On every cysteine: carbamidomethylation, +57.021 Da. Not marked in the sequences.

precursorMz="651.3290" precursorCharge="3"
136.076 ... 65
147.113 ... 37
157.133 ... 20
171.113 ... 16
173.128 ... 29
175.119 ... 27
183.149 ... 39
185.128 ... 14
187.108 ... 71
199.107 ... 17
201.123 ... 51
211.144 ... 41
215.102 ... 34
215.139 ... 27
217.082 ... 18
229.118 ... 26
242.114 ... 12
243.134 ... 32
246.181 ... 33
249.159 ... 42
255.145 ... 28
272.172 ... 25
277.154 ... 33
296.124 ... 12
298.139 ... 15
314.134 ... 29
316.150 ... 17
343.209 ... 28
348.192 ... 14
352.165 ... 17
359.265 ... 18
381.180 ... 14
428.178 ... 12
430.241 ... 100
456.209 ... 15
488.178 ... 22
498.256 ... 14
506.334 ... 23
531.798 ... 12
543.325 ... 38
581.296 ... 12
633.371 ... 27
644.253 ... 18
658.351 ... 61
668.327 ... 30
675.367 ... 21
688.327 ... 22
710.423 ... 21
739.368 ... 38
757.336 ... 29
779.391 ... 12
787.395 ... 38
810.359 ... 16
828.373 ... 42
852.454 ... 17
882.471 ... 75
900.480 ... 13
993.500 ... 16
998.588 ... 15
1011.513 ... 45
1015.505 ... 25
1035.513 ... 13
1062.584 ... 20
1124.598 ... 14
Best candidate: TDNPTDLAIEGDGFFIVK, 0.98
Elemental formula: C88H134N20O30; Explained intensity: 27%; Cleavages seen: 12 of 17; Measured neutral mass: 1950.965 Da
Interpreted peaks:
| m/z | ion |
|---|---|
| 882.471 | y8+ |
| 1011.513 | y9+ |
| 828.373 | b8+ |
| 147.113 | y1+ |
| 246.181 | y2+ |
| 314.134 | PTD internal |
| 757.336 | b7+ |
| 506.334 | y4+ |
| 710.423 | y6+ |
| 644.253 | b6+ |
| 359.265 | y3+ |
| 217.082 | b2+ |
| 352.165 | GFF internal |
| 993.500 | y9-H2O+ |
| 810.359 | b8-H2O+ |
| 498.256 | PTDLA internal |
| 1124.598 | y10+ |
| 296.124 | PTD-H2O internal |
| 428.178 | b4+ |
Likely interfering peptide: DVTGTVDSIPLIASSIM[Oxidation]SK (3+, m/z 650.68): b2+ 215.102, b3+ 316.150, y3+ 381.180, y5+ 581.296, y6+ 668.327, y7+ 739.368, y8+ 852.454, y10+ 1062.584

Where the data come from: The sample: organism: SEM1b microbial consortium (Ruminiclostridium thermocellum, Coprothermobacter proteolyticus, Methanothermobacter thermautotrophicus and others); material: cells from culture; medium: spruce cellulose medium; time: 23 h. Digestion of the proteins employed trypsin. Acquisition details: instrument Q Exactive, fragmentation HCD.